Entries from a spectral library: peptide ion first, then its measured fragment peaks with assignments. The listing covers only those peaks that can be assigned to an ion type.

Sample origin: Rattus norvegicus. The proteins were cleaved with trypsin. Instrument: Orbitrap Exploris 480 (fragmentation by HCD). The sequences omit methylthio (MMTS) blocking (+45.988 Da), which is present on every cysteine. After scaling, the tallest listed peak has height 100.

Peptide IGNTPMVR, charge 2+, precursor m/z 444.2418
143.118	8	a2
171.113	22	b2
172.072	2	GN internal
175.119	11	y1
188.103	7	NT-CO internal
216.097	7	NT internal
229.101	1	PM internal
251.643	4	y4++
255.109	2	GNT-H2O internal
257.161	2	a3
273.120	3	GNT internal
274.188	4	y2
285.156	10	b3
293.161	4	y5-H2O++
328.168	2	PMV internal
350.184	10	y6-H2O++
350.679	6	y6-NH3++
358.208	3	a4
368.192	2	b4-H2O
378.695	3	y7-H2O++
379.191	2	y7-NH3++
386.203	5	b4
405.232	4	y3
435.237	4	precursor-H2O++
435.732	4	precursor-NH3++
485.255	5	y4-NH3
502.281	74	y4
585.314	2	y5-H2O
603.328	17	y5
699.358	4	y6-H2O
700.349	6	y6-NH3
717.370	33	y6
756.380	12	y7-H2O
757.367	22	y7-NH3
774.392	100	y7
Estimated confidence: very high

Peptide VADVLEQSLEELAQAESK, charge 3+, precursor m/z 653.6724
129.102	13	y1-H2O
130.087	7	y1-NH3
143.118	27	a2
147.113	16	y1
171.112	29	b2
173.128	10	SL-CO internal
187.107	16	DV-CO internal
200.103	11	AQ internal
201.124	8	SL internal
213.160	11	VL internal
215.102	12	DV internal
215.139	9	LE-CO internal
234.145	36	y2
241.083	8	EE-H2O internal
243.134	19	LE internal
259.091	14	EE internal
286.140	45	b3
328.188	7	DVL internal
345.177	7	y3-H2O
357.213	17	a4
363.192	14	y3
371.193	9	LEQ internal
385.208	21	b4
399.225	13	ADVL internal
434.224	34	y4
457.232	8	DVLE internal
458.226	10	LEQS internal
498.293	18	b5
545.259	18	y5-NH3
562.282	39	y5
627.338	17	b6
633.320	100	y6
746.403	54	y7
755.389	15	b7
824.413	28	b8-H2O
842.425	21	b8
857.443	8	y8-H2O
875.445	55	y8
937.503	7	b9-H2O
955.502	8	b9
986.483	14	y9-H2O
1004.489	69	y9
1084.556	9	b10
1117.580	11	y10
1204.610	12	y11
1213.595	11	b11
Estimated confidence: very high

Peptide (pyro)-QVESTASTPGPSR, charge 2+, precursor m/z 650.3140
175.118	13	y1
183.112	17	a2
211.106	16	b2
340.151	28	b3
510.219	26	b5-H2O
513.279	100	y5
545.254	14	y11++
581.257	29	b6-H2O
594.788	10	y12++
614.322	29	y6
641.304	35	precursor-H2O++
641.802	49	precursor-NH3++
701.356	54	y7
772.393	53	y8
873.448	18	y9
960.463	11	y10
Estimated confidence: very high